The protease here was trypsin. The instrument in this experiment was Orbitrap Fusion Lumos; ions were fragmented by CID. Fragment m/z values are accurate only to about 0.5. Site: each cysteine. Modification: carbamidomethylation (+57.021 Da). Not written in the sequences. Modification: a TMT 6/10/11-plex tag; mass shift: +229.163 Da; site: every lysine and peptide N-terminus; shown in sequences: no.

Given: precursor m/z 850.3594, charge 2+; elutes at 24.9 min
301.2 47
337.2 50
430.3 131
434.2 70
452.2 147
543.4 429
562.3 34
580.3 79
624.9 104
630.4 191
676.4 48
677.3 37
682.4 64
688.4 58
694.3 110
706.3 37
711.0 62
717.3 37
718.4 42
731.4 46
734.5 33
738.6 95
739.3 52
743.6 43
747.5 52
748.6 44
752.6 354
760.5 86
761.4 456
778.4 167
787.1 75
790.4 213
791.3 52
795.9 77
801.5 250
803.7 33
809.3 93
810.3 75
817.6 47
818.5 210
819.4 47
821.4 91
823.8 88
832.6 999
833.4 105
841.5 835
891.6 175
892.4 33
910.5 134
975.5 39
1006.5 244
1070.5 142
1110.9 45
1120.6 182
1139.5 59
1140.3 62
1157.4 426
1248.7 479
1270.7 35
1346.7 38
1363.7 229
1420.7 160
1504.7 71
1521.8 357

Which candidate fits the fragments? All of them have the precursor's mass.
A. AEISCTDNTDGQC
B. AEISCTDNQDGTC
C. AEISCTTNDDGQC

Which one? B, AEISCTDNQDGTC.

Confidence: confident, 99%
Marked peaks: prec-H2O^2+ (841.5) | b9 (1248.7) | b3 (543.4) | y10 (1157.4) | b12 (1521.8) | b7 (1006.5) | b10 (1363.7) | b5 (790.4) | b4 (630.4) | b8 (1120.6) | b6 (891.6) | b11 (1420.7) | y4 (452.2) | y9 (1070.5) | y8 (910.5) | b2 (430.3) | y6 (694.3) | y7 (809.3) | y5 (580.3) | b12-NH3 (1504.7) | y4-H2O (434.2) | y10-NH3 (1140.3) | y10-H2O (1139.5) | y3 (337.2) | y6-H2O (676.4) | b1 (301.2) | b10-NH3 (1346.7) | y5-H2O (562.3)